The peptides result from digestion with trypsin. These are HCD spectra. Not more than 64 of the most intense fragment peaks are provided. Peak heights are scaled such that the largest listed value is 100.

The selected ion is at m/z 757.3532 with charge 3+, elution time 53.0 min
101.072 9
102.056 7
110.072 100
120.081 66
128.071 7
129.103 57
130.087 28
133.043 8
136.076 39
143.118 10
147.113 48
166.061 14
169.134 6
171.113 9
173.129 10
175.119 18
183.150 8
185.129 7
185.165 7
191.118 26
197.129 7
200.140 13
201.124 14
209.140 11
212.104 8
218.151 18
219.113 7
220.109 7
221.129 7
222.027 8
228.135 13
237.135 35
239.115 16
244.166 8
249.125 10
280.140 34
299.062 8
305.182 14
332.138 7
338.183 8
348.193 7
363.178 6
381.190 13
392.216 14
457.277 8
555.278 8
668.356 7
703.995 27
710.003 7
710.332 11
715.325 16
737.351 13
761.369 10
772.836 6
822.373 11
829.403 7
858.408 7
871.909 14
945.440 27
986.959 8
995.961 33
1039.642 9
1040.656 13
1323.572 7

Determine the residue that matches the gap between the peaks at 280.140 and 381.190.
The step is 101.050; threonine (T) has residue mass 101.048 and matches it.

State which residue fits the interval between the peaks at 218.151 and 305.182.
The spacing of 87.031 matches serine (S), whose residue mass is 87.032.

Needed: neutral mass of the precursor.
By the relation M = (m/z − 1.00728) × 3, M is 2269.038 Da.

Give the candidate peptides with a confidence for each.
[Carbamyl]-VHTFVVDC[Carbamidomethyl]SNREDIYSSAK
Chance of being right: 99%

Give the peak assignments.
y1 (147.113); y2 (218.151); y3 (305.182); y4 (392.216); y5 (555.278); y6 (668.356); y12^2 (715.325); y13^2 (772.836); y14^2 (822.373); y15^2 (871.909); y16^2 (945.440); y17^2 (995.961); y18^3 (710.003); b2 (280.140); b3 (381.190); b14^2 (858.408); y1-H2O (129.103); y1-NH3 (130.087); y2-H2O (200.140); y2-NH3 (201.124); y17-H2O^2 (986.959); b3-H2O (363.178); internal TF-CO (221.129); internal HT (239.115); internal TF (249.125); internal TFV (348.193); E immonium (102.056); H immonium (110.072); F immonium (120.081); C(cam) immonium (133.043); Y immonium (136.076); y18^3 M+1 (710.332)